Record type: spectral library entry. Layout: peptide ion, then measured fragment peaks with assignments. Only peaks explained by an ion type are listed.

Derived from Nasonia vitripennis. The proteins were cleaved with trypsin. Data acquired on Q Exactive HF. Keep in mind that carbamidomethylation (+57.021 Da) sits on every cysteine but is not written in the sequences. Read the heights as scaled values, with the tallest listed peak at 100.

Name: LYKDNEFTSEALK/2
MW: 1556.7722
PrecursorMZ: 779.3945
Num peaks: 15
120.0808 15 imm(F)
129.1021 100 y1-H2O
130.0863 19 y1-NH3
136.0757 36 imm(Y)
147.1125 42 y1
249.1590 29 a2
260.1965 12 y2
520.2777 13 b4
641.3181 54 y11 2+
648.3542 11 y6
722.8484 17 y12 2+
795.4263 14 y7
1038.5088 12 y9
1153.5370 33 y10
1281.6271 16 y11
Probability correct: 0.99

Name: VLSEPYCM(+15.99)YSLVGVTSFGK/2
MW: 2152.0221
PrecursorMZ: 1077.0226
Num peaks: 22
185.1646 43 a2
204.1342 28 y2
213.1595 46 b2
258.1446 20 internal-GVT
282.1796 21 b3-H2O
300.1902 18 b3
351.2010 21 y3
411.2248 18 b4-H2O
421.1528 18 internal-PYC
438.2323 23 y4
539.2815 61 y5
695.3723 80 y7
794.4454 37 y8
862.9026 100 y15 2+
907.5148 23 y9
994.5473 40 y10
1157.6074 25 y11
1304.6399 19 y12
1400.6877 19 y13-CH4SO
1464.6804 23 y13
1627.7397 94 y14
1724.8203 42 y15
Probability correct: 0.99

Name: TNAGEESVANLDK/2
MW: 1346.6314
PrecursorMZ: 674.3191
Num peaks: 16
102.0551 11 imm(E)
129.0658 13 internal-AG
129.1023 62 y1-H2O
130.0864 9 y1-NH3
147.1125 17 y1
198.0860 9 b2-H2O
216.0976 100 b2
262.1406 15 y2
287.1335 15 b3
327.1308 12 b4-NH3
560.3005 17 y5
659.3698 13 y6
746.3987 33 y7
875.4464 32 y8
1061.5083 42 y10
1132.5402 44 y11
Probability correct: 0.90

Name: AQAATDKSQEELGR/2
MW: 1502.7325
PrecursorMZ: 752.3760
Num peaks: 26
175.1185 39 y1
183.0760 34 b2-NH3
200.1026 100 b2
232.1398 18 y2
244.1280 7 internal-DK
271.1395 83 b3
342.1759 16 b4
345.1780 5 internal-TDK
345.2229 22 y3
473.7492 7 y8 2+
474.2655 22 y4
581.7835 10 y10 2+
603.3094 10 y5
608.3049 5 y11-H2O 2+
617.3040 33 y11 2+
652.8266 77 y12 2+
707.8523 8 y13-H2O 2+
708.3408 23 y13-NH3 2+
731.3642 19 y6
743.3670 50 precursor-H2O 2+
818.3976 74 y7
946.4924 50 y8
1061.5159 57 y9
1162.5728 74 y10
1233.6027 44 y11
1304.6361 66 y12
Probability correct: 0.99